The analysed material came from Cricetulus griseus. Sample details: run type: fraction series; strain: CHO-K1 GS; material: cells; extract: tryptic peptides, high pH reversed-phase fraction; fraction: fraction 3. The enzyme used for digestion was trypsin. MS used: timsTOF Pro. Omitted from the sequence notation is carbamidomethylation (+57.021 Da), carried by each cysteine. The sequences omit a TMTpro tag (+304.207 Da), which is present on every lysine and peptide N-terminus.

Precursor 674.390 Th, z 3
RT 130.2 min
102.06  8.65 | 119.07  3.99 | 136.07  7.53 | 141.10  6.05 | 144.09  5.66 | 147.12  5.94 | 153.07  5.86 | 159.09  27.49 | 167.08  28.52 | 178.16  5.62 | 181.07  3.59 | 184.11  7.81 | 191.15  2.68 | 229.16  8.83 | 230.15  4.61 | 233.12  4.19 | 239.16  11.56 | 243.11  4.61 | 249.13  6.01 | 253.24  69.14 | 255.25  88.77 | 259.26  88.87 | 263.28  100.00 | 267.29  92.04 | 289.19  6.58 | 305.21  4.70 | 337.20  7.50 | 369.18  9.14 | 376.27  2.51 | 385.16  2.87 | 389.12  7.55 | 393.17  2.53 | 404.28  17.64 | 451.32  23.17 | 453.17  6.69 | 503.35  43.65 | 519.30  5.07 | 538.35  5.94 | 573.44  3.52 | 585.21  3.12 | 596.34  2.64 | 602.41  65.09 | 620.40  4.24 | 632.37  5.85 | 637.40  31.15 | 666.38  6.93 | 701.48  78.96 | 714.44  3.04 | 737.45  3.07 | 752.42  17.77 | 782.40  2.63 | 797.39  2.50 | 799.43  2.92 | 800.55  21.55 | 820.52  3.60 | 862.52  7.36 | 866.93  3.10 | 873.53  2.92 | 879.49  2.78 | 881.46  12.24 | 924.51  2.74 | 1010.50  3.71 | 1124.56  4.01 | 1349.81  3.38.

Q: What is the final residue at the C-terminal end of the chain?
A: Lysine (K)

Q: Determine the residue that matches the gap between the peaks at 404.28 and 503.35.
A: Subtraction gives 99.07, which matches the residue mass of valine (V) (99.07).

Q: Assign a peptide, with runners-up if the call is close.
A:
- VVVVVPNEEDWK [99%]

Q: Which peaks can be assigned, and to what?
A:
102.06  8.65 immonium E | 119.07  3.99 n/a | 136.07  7.53 n/a | 141.10  6.05 n/a | 144.09  5.66 n/a | 147.12  5.94 n/a | 153.07  5.86 n/a | 159.09  27.49 immonium W | 167.08  28.52 n/a | 178.16  5.62 n/a | 181.07  3.59 n/a | 184.11  7.81 n/a | 191.15  2.68 n/a | 229.16  8.83 n/a | 230.15  4.61 n/a | 233.12  4.19 n/a | 239.16  11.56 n/a | 243.11  4.61 n/a | 249.13  6.01 n/a | 253.24  69.14 n/a | 255.25  88.77 n/a | 259.26  88.87 n/a | 263.28  100.00 n/a | 267.29  92.04 n/a | 289.19  6.58 n/a | 305.21  4.70 intact tag | 337.20  7.50 n/a | 369.18  9.14 n/a | 376.27  2.51 n/a | 385.16  2.87 n/a | 389.12  7.55 n/a | 393.17  2.53 n/a | 404.28  17.64 b1 | 451.32  23.17 y1 | 453.17  6.69 n/a | 503.35  43.65 b2 | 519.30  5.07 n/a | 538.35  5.94 n/a | 573.44  3.52 n/a | 585.21  3.12 int(PNEED) | 596.34  2.64 n/a | 602.41  65.09 b3 | 620.40  4.24 n/a | 632.37  5.85 n/a | 637.40  31.15 y2 | 666.38  6.93 n/a | 701.48  78.96 b4 | 714.44  3.04 n/a | 737.45  3.07 n/a | 752.42  17.77 y3 | 782.40  2.63 n/a | 797.39  2.50 n/a | 799.43  2.92 n/a | 800.55  21.55 b5 | 820.52  3.60 n/a | 862.52  7.36 n/a | 866.93  3.10 n/a | 873.53  2.92 n/a | 879.49  2.78 n/a | 881.46  12.24 y4 | 924.51  2.74 n/a | 1010.50  3.71 y5 | 1124.56  4.01 y6 | 1349.81  3.38 n/a.